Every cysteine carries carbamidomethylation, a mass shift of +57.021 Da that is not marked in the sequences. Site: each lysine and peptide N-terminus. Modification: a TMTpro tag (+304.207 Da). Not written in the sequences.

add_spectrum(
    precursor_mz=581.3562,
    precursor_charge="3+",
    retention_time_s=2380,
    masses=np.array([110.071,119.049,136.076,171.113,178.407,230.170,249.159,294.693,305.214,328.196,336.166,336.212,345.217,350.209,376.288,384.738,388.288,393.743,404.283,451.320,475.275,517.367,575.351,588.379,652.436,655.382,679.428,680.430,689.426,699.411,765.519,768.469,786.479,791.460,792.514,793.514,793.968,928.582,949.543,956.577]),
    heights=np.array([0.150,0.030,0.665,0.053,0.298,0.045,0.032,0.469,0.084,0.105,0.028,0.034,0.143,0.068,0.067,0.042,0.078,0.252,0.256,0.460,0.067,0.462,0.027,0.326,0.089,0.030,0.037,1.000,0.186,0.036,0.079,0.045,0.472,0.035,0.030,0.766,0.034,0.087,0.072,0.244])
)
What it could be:
1. VLYLYPTHK [0.99]
PTMs: only the fixed ones; Elemental formula: C72[13C]14H134N14[15N]4O19; Monoisotopic mass: 1741.0424 Da; Mass error: +2.5 ppm; Matched intensity: 88%; Backbone bonds with an ion: 8 of 8; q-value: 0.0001; Protein match: Zinc finger CCCH-type with G patch domain-containing protein (ZGPAT, Q8N5A5); Measured neutral mass: 1741.047 Da
Fragment matches:
immonium H: 110.07
immonium Y: 136.08
y2++: 294.69
intact tag: 305.21
internal PTH: 336.17
y3-H2O++: 336.21
y3++: 345.22
a1: 376.29
y4-H2O++: 384.74
y4++: 393.74
b1: 404.28
y1: 451.32
y5++: 475.28
b2: 517.37
p-H2O+++: 575.35
y2: 588.38
a3: 652.44
b3: 680.43
y3: 689.43
a4: 765.52
y4-H2O: 768.47
y4: 786.48
b4: 793.51
a5: 928.58
y5: 949.54
b5: 956.58

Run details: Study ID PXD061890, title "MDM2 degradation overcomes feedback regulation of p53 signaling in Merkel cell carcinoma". Taxon: Homo sapiens. Protease used: trypsin. The mass spectrometer used was Orbitrap Fusion Lumos, with HCD as the fragmentation method.